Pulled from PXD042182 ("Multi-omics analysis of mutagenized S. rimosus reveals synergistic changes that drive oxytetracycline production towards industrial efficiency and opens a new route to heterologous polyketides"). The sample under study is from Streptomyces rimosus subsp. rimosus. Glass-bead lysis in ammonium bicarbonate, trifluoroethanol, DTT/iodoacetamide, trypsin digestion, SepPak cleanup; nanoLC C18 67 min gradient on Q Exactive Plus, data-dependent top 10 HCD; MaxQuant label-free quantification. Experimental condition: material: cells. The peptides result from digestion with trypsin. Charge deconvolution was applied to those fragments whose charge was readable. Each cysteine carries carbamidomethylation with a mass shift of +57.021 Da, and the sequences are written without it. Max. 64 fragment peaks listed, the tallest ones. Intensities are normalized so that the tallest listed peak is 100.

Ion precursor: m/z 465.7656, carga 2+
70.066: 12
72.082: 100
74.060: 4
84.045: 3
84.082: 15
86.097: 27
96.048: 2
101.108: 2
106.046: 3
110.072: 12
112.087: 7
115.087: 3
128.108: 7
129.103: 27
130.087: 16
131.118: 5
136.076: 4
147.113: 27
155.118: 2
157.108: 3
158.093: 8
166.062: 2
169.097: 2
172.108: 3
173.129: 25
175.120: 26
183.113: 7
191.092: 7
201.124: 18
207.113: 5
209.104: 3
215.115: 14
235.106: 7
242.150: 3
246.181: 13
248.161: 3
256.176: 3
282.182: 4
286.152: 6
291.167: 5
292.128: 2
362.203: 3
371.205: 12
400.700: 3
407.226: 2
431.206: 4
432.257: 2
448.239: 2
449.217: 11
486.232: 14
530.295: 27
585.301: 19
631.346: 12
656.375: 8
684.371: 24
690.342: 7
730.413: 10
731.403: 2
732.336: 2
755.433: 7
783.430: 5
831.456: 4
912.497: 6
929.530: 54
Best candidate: VTVTPAAGSK
Confidence in the match: confident
Chemical formula: C40H71N11O14
Monoisotopic mass: 929.5182 Da
Error: -1.7 ppm
Explained intensity: 47%
Cleavages seen: 7 of 9
Protein's organism: Streptomyces rimosus
Peak assignments:
ion	m/z
imm(P)	70.066
imm(V)	72.082
imm(T)	74.060
imm(K-17)	84.082
imm(K)	101.108
y1-18	129.103
y1-17	130.087
y1	147.113
a2	173.129
b2-18	183.113
b2	201.124
b3-18	282.182
y3	291.167
y4	362.203
y9-18^2+	407.226
y6	530.295
y7	631.346
y8	730.413
y9	831.456